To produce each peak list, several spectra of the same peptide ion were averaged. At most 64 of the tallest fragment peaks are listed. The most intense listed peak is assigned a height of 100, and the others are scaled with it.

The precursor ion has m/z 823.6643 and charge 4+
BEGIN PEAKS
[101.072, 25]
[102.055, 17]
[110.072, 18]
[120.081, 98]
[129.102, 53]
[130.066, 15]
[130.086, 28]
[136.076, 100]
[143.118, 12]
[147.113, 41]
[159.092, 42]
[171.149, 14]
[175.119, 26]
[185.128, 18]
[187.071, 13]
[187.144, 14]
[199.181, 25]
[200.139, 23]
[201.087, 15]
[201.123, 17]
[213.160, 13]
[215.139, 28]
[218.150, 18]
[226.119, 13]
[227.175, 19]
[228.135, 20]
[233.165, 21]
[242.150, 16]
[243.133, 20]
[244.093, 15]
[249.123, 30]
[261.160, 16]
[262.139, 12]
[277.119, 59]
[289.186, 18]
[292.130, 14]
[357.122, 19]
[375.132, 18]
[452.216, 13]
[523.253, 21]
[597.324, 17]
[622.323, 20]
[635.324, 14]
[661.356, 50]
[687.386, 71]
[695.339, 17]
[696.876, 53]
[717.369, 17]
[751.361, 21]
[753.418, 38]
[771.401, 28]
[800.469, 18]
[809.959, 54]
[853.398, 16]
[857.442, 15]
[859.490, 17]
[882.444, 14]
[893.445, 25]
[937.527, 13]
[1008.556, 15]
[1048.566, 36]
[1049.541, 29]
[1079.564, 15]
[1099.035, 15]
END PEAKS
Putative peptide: LFSFAESAEEN(+0.98)GYQVIIAGAGGAAHLPGMIAAK
Match probability: 0.99
Modified residues: deamidation on N11
Elemental formula: C148H227N37O46S
Share of listed intensity explained: 62%
Backbone bonds with an ion: 16 of 32
Source protein: N5-carboxyaminoimidazole ribonucleotide mutase (purE, P0AG18)
Taxon: Escherichia coli
Order not shown by the fragments: L1-F2, S3-E6, S7-A8, E9-Q14, G19-A20, G21-A23, P27-I30
Fragment annotation: 101.072 -> imm. Q, 102.055 -> imm. E, 110.072 -> imm. H, 120.081 -> imm. F, 129.102 -> y1-H2O, 130.086 -> y1-NH3, 136.076 -> imm. Y, 147.113 -> y1, 185.128 -> internal IA, 199.181 -> internal II-CO, 200.139 -> y2-H2O, 201.087 -> internal AE, 201.123 -> y2-NH3, 213.160 -> internal VI, 218.150 -> y2, 227.175 -> internal II, 228.135 -> internal QV, 233.165 -> a2, 242.150 -> internal IAG, 261.160 -> b2, 289.186 -> y3, 292.130 -> internal YQ, 597.324 -> y13++, 661.356 -> y15++, 687.386 -> y7, 695.339 -> b6, 696.876 -> y16++, 753.418 -> y17++, 800.469 -> y8, 809.959 -> y18++, 853.398 -> b8, 859.490 -> y19++, 937.527 -> y9, 1008.556 -> y10

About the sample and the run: The analysed material came from Escherichia coli. Method used for fragmentation: HCD.